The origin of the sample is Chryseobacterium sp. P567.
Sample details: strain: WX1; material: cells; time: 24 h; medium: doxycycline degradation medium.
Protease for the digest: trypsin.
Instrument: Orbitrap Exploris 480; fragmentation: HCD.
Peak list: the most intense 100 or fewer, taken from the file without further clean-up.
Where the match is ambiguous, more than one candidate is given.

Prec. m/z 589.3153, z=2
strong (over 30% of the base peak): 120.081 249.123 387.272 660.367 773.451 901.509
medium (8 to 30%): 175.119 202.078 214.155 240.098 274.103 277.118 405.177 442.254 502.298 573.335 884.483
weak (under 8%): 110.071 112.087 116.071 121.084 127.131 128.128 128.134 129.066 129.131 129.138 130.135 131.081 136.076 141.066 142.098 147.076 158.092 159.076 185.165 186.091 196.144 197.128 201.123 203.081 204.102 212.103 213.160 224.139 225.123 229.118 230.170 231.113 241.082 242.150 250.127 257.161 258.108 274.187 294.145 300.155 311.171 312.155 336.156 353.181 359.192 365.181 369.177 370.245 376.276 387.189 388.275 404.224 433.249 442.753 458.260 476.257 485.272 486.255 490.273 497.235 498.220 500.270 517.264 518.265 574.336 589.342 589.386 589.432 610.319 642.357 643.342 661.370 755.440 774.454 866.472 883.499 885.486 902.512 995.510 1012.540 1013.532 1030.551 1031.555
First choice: FEQLSADLVR [very high, 99%]
Formula: C52H84N14O17
Precursor error: +1.8 ppm
Intensity explained: 85%
Bond coverage: 9 of 9
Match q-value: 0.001
Measured neutral mass: 1176.616 Da
Fragment ions: 175.119 y1+, 274.187 y2+, 387.272 y3+, 502.298 y4+, 573.335 y5+, 660.367 y6+, 773.451 y7+, 901.509 y8+, 1030.551 y9+, 277.118 b2+, 405.177 b3+, 518.265 b4+, 158.092 y1-NH3+, 257.161 y2-NH3+, 370.245 y3-NH3+, 485.272 y4-NH3+, 642.357 y6-H2O+, 643.342 y6-NH3+, 755.440 y7-H2O+, 883.499 y8-H2O+, 884.483 y8-NH3+, 442.254 y8-H2O++, 1012.540 y9-H2O+, 249.123 a2+, 131.081 internal SA-CO, 141.066 internal SA-H2O, 159.076 internal SA, 185.165 internal LV-CO, 201.123 internal LS, 213.160 internal LV, 214.155 internal QL-CO, 229.118 internal DL, 240.098 internal EQ-H2O, 242.150 internal QL, 258.108 internal EQ, 274.103 internal SAD, 300.155 internal ADL, 387.189 internal LSAD, 112.087 imm R-NH3, 120.081 imm F, 127.131 reporter, 128.128 reporter, 128.134 reporter, 129.131 reporter, 129.138 reporter, 130.135 reporter, 121.084 imm F isotope, 250.127 a2+ isotope, 388.275 y3+ isotope, 442.753 y8-H2O++ isotope, 574.336 y5+ isotope, 661.370 y6+ isotope, 774.454 y7+ isotope, 885.486 y8-NH3+ isotope, 902.512 y8+ isotope, 1031.555 y9+ isotope